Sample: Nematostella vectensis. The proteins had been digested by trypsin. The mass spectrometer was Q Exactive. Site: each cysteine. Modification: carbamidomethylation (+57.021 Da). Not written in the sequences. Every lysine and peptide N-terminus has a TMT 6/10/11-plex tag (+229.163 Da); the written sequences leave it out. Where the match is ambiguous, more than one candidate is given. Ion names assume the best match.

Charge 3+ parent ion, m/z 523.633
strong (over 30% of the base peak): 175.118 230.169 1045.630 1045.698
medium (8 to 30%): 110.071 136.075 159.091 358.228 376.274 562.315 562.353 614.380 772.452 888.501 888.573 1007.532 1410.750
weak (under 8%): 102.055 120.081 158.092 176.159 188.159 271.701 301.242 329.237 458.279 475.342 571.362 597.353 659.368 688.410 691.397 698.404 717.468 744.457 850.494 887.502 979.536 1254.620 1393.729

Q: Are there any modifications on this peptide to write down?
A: No.

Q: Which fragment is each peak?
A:
  102.06 immonium E
  136.08 immonium Y
  159.09 immonium W
  230.17 whole tag
  376.27 y1
  562.35 y2
  597.35 b3-NH3
  614.38 b3
  691.40 y3
  698.40 b4-NH3
  979.54 a6
  1007.53 b6

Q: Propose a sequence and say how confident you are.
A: {"IRDTYEWK": "98%"}

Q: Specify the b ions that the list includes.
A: b3 and b6.

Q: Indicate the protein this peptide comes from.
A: SEC7 domain-containing protein (NEMVEDRAFT_v1g136901, A7SXN1), residues 870 to 877.

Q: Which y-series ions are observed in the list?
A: y1, y2 and y3.

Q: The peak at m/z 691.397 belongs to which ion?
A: The signal at m/z 691.397 corresponds to y3, namely the last 3 residues (EWK), charge 1+.